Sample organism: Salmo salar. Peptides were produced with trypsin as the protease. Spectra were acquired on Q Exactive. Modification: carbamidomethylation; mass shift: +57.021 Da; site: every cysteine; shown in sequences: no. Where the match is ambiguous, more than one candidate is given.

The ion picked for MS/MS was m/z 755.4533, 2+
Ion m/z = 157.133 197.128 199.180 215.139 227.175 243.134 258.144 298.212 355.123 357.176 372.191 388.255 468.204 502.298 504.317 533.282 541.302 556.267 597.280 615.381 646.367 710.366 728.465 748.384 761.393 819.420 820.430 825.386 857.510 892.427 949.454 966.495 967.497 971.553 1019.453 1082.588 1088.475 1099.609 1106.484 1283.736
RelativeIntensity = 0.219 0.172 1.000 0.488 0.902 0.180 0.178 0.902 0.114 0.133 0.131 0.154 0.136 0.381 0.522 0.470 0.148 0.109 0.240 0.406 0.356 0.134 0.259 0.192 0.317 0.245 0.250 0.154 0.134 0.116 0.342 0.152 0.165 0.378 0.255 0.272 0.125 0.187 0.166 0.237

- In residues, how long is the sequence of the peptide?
  It has 13 residues.

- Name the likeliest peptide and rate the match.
  IIAIQNEILNLQK - almost certain

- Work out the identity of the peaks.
  199.180 is a2, 298.212 is b3, 227.175 is b2, 215.139 is internal EI-CO, 615.381 is y5, 502.298 is y4, 971.553 is y8, 1082.588 is y9-NH3, 728.465 is y6, 1283.736 is y11, 1099.609 is y9, 243.134 is internal EI, 258.144 is y2-NH3, 388.255 is y3, 541.302 is y9-H2O++, 857.510 is y7, 357.176 is internal NEI

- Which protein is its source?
  Leucine-rich repeat-containing protein DDB_G0290503 isoform X1 (LOC106569441, A0ABM3CUI0), residues 861 to 873.

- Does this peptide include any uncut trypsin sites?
  No, none.

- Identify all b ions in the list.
  b2 and b3.

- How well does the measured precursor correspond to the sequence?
  The calculated m/z comes out at 755.4536, for an error of -0.4 ppm.